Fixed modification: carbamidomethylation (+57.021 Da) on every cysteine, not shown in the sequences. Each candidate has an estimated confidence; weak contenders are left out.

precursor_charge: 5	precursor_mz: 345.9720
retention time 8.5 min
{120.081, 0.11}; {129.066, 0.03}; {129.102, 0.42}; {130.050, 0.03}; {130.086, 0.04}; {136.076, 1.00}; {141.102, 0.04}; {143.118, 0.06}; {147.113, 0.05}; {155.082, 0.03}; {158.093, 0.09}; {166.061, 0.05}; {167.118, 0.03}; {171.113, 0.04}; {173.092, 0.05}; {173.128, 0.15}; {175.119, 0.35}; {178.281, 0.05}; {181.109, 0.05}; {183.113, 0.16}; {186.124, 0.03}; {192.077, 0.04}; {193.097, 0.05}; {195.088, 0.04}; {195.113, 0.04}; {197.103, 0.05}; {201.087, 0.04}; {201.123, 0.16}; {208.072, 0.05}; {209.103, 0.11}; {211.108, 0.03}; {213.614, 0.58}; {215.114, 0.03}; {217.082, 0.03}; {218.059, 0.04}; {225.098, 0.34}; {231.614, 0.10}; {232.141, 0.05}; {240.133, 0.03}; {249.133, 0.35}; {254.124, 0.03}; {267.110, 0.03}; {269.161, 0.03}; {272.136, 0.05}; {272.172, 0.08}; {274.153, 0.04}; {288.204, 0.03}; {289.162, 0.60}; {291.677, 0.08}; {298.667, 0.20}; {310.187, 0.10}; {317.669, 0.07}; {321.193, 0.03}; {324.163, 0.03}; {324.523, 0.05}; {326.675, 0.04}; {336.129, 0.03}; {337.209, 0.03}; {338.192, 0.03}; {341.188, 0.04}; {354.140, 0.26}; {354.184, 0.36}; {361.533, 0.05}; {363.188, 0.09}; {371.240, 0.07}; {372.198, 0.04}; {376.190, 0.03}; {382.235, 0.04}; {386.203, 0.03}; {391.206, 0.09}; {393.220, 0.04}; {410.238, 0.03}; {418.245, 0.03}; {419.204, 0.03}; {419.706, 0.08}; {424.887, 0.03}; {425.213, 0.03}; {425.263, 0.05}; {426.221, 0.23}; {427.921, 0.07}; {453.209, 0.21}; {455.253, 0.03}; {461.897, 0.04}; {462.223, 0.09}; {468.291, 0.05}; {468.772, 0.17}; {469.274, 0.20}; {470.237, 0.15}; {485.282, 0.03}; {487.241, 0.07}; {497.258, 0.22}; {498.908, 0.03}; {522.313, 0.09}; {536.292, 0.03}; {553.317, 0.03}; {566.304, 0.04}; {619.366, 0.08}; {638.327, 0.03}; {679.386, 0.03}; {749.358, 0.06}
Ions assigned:
ion	m/z
imm Y	136.076
internal VA-CO	143.118
y1-NH3	158.093
internal VA	171.113
internal AE-CO	173.092
y1	175.119
internal AH-CO	181.109
internal HG	195.088
a2	197.103
internal AE	201.087
internal AH	209.103
y4^2+	213.614
y2-NH3	215.114
b2	225.098
y2	232.141
y5^2+	249.133
internal HE	267.110
y3-NH3	272.136
y3	289.162
y6^2+	298.667
b6-H2O^2+	317.669
b6^2+	326.675
b3-H2O	336.129
b3	354.140
y7-H2O^2+	354.184
y7^2+	363.188
internal KAEG	386.203
b8^2+	419.706
y12^3+	425.213
y4	426.221
b4	453.209
y5	497.258
b14^3+	498.908
Suggested sequence: SHEVKAEGYEVAHGGR
Confidence: 99%
Mods: none
Theoretical neutral mass: 1724.8230 Da
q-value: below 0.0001
Protein match: Serine/threonine-protein phosphatase 5 (Ppp5c, Q60676)
Residues: 426-441
Measured neutral mass: 1724.824 Da
Order taken from the database: S1-H2, K5-A6, E7-G8

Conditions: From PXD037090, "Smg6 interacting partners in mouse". Biological source: Mus musculus. Proteolysis was carried out with trypsin. The measurements used LTQ Orbitrap Elite as the mass spectrometer and HCD for fragmentation.